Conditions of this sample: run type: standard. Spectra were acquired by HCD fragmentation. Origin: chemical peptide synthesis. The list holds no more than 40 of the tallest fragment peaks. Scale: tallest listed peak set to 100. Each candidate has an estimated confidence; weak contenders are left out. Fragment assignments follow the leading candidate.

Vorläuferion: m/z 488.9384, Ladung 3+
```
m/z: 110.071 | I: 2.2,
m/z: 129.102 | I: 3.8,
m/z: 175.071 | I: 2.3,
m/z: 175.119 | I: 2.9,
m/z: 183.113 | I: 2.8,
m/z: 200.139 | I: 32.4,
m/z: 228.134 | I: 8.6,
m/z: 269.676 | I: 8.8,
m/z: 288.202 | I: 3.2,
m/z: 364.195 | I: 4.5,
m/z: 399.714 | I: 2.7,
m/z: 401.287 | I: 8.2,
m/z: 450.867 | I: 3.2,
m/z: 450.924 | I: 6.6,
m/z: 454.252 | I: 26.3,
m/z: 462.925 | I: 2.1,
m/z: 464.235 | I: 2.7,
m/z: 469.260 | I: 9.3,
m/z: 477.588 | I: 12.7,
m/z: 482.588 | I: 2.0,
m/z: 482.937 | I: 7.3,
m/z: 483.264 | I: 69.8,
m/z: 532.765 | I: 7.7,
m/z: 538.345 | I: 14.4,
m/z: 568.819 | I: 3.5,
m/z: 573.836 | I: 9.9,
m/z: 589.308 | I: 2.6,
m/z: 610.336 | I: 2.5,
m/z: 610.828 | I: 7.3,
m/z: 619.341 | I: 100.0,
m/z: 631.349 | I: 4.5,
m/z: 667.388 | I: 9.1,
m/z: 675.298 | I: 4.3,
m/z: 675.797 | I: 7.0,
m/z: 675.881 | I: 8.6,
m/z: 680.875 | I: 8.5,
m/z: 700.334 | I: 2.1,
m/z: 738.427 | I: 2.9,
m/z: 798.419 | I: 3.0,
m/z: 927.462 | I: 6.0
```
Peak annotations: 110.071 (immonium H), 175.119 (y1), 200.139 (a2), 228.134 (b2), 269.676 (y4++), 288.202 (y2), 364.195 (b6++), 399.714 (b7++), 401.287 (y3), 450.924 (y11+++), 464.235 (b8++), 482.937 (parent-H2O+++), 483.264 (parent-NH3+++), 532.765 (b9++), 538.345 (y4), 568.819 (y9++), 589.308 (b10++), 610.336 (y10-H2O++), 610.828 (y10-NH3++), 619.341 (y10++), 667.388 (y5), 675.881 (y11++), 738.427 (y6), 798.419 (b7), 927.462 (b8)
Likeliest peptide: NITRNQAEHLLR, 99%
PTMs: none; Chemical formula: C61H105N23O19; Calculated mass: 1463.7957 Da; Backbone bonds with an ion: 9 of 11; Observed mass: 1463.793 Da; Order not shown by the fragments: R4-Q6